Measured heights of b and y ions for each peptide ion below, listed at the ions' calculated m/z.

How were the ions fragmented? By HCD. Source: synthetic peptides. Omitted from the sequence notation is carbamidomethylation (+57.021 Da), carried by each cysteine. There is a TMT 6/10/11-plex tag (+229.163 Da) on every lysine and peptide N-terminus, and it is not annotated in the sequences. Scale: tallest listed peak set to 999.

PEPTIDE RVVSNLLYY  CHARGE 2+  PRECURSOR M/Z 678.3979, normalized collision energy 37
182.0812	110	y_1
336.2237	20	b_4²⁺
345.1445	240	y_2
386.2713	40	b_1
393.2452	729	b_5²⁺
449.7872	999	b_6²⁺
506.3293	639	b_7²⁺
584.4081	20	b_3
587.8609	110	b_8²⁺
671.4402	20	b_4
785.4831	639	b_5
898.5671	779	b_6
1011.6512	539	b_7
1174.7146	40	b_8

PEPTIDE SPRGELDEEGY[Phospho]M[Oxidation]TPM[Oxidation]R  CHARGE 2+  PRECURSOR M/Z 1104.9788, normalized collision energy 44
175.1190	999	y_1
317.2022	769	b_1
322.1544	10	y_2
419.2071	390	y_3
520.2548	30	y_4
557.2905	70	b_8²⁺
570.3561	240	b_3
621.8118	90	b_9²⁺
627.3776	50	b_4
650.3226	220	b_10²⁺
756.4202	240	b_5
771.8374	130	b_11²⁺
869.5042	100	b_6
944.4053	10	b_14²⁺
984.5312	799	b_7
1113.5737	70	b_8
1242.6163	60	b_9
1299.6378	40	b_10

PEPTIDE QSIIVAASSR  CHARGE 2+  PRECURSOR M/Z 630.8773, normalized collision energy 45
175.1190	999	y_1
262.1510	90	y_2
349.1830	60	y_3
358.2288	330	b_1
420.2201	60	y_4
445.2608	490	b_2
491.2572	90	y_5
558.3448	679	b_3
590.3256	110	y_6
671.4290	589	b_4
703.4097	90	y_7
770.4974	180	b_5
841.5345	80	b_6
903.5258	80	y_9

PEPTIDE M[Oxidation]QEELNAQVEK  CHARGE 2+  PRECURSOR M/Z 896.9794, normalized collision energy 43
376.2757	999	y_1
377.2056	120	b_1
505.3183	529	y_2
604.3867	380	y_3
634.3068	50	b_3
732.4453	190	y_4
763.3494	70	b_4
803.4824	210	y_5
876.4334	20	b_5
917.5254	150	y_6
990.4764	30	b_6
1030.6094	70	y_7
1159.6520	50	y_8
1288.6946	30	y_9
1416.7532	30	y_10

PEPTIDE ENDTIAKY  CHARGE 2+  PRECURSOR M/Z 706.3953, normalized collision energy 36
182.0812	70	y_1
359.2128	280	b_1
473.2557	120	b_2
539.3391	330	y_2
588.2827	999	b_3
610.3762	450	y_3
615.8583	180	b_7²⁺
689.3303	460	b_4
723.4603	160	y_4
802.4144	410	b_5
824.5079	410	y_5
873.4515	360	b_6
939.5349	80	y_6
1053.5778	170	y_7

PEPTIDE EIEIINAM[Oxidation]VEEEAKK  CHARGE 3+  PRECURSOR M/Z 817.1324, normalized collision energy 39
359.2128	789	b_1
367.2704	30	y_2²⁺
376.2757	440	y_1
402.7890	190	y_3²⁺
467.3103	140	y_4²⁺
472.2969	340	b_2
531.8316	120	y_5²⁺
596.3529	60	y_6²⁺
601.3395	999	b_3
645.8871	90	y_7²⁺
714.4235	679	b_4
733.5336	90	y_2
804.5707	100	y_3
827.5076	280	b_5
933.6133	60	y_4
941.5505	140	b_6
1012.5876	90	b_7
1037.5608	20	b_14²⁺
1062.6559	50	y_5
1191.6985	70	y_6
1290.7670	40	y_7

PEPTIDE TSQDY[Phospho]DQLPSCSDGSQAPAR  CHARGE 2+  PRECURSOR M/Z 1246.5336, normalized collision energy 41
175.1190	270	y_1
331.2179	280	b_1
343.2088	210	y_3
414.2459	90	y_4
418.2499	130	b_2
542.3045	60	y_5
661.3354	360	b_4
686.3580	999	y_7
888.4170	90	y_9
1019.3920	250	b_6
1048.4476	80	y_10
1147.4506	170	b_7
1232.5325	380	y_12
1473.6750	140	y_14

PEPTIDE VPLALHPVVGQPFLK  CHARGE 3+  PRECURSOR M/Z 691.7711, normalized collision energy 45
329.2386	979	b_1
376.2757	430	y_1
426.2914	60	b_2
430.7814	130	b_6²⁺
431.2734	40	y_5²⁺
479.3078	40	b_7²⁺
489.3598	290	y_2
528.8420	20	b_8²⁺
539.3754	350	b_3
578.3762	10	b_9²⁺
610.4125	999	b_4
636.4282	140	y_3
723.4966	649	b_5
733.4810	420	y_4
860.5555	50	b_6
861.5396	20	y_5
918.5610	50	y_6
1017.6295	30	y_7